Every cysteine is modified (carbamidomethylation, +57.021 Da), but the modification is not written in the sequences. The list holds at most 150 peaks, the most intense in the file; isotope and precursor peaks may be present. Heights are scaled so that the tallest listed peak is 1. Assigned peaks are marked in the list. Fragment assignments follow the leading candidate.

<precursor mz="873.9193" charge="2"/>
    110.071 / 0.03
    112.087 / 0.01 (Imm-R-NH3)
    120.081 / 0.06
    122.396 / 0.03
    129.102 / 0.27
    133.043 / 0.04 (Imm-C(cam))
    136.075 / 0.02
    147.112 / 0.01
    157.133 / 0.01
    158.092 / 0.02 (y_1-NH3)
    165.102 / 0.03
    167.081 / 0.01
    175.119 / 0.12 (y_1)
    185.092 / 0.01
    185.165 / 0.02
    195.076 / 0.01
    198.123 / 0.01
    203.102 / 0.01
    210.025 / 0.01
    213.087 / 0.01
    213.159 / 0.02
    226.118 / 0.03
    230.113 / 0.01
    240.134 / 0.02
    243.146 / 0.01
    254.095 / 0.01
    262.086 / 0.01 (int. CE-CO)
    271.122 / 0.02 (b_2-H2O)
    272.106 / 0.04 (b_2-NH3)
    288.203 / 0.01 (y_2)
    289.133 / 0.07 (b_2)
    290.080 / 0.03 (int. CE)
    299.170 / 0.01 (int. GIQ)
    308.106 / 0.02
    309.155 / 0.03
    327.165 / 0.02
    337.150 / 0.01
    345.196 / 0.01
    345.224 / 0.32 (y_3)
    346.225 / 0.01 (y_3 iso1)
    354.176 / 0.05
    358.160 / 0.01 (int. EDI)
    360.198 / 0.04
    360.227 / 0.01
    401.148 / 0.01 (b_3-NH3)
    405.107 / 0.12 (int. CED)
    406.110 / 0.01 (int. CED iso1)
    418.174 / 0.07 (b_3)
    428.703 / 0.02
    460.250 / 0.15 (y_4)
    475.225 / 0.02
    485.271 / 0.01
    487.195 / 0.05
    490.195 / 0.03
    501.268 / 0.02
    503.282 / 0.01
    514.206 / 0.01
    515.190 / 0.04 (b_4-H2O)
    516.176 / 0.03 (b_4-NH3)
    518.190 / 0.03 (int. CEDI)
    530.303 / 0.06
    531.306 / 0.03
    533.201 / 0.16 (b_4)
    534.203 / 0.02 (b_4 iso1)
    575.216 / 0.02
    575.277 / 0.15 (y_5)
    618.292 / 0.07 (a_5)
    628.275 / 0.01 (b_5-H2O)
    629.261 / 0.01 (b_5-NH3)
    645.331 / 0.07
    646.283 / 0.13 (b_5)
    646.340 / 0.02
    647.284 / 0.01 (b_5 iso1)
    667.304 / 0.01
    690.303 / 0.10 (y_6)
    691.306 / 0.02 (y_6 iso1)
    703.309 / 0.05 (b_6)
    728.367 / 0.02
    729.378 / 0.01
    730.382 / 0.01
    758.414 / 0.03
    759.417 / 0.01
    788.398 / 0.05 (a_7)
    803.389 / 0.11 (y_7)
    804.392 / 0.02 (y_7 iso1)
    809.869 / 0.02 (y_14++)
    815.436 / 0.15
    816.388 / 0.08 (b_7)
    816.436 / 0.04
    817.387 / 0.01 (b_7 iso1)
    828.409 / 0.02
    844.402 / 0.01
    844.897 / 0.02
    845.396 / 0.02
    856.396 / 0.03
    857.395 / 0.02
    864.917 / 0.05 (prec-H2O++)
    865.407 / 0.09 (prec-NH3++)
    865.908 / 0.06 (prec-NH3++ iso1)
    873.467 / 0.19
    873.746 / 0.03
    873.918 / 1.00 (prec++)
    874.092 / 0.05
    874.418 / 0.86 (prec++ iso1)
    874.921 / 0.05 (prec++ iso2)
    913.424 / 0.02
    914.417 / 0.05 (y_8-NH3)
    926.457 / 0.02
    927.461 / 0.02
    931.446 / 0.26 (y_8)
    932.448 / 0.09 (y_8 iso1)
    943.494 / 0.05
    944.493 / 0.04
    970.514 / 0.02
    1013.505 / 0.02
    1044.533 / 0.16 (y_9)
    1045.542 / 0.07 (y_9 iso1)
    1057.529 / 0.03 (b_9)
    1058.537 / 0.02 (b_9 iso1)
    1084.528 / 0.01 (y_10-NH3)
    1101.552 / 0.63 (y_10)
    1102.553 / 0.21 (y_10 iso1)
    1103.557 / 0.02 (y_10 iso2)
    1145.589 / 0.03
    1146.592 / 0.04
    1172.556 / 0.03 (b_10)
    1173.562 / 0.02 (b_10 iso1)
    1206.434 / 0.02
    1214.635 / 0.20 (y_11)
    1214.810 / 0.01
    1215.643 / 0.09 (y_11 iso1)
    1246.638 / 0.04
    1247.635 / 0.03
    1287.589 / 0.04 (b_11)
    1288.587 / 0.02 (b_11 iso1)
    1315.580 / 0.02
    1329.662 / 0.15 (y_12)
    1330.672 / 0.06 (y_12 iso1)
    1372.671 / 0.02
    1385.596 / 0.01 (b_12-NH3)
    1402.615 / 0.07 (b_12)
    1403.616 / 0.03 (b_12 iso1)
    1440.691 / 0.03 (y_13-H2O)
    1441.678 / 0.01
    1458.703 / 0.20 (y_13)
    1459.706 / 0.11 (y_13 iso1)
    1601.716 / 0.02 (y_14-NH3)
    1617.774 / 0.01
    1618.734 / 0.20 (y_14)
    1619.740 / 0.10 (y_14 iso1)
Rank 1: KCEDIGIQIDDDGIR, 99%
Formula: C71H119N21O28S; Calculated monoisotopic mass: 1745.8254 Da; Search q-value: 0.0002; Protein: Kunitz-type trypsin inhibitor KTI1 (KTI1, P25272); Location: 167-181; Measured neutral mass: 1745.824 Da; Residues whose order the peaks leave open: none

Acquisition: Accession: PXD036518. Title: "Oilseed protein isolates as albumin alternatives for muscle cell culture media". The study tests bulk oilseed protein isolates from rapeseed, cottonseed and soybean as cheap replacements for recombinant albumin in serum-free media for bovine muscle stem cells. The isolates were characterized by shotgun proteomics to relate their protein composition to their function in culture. The protease here was trypsin. Fragmentation by HCD; spectra measured on Orbitrap Exploris 480.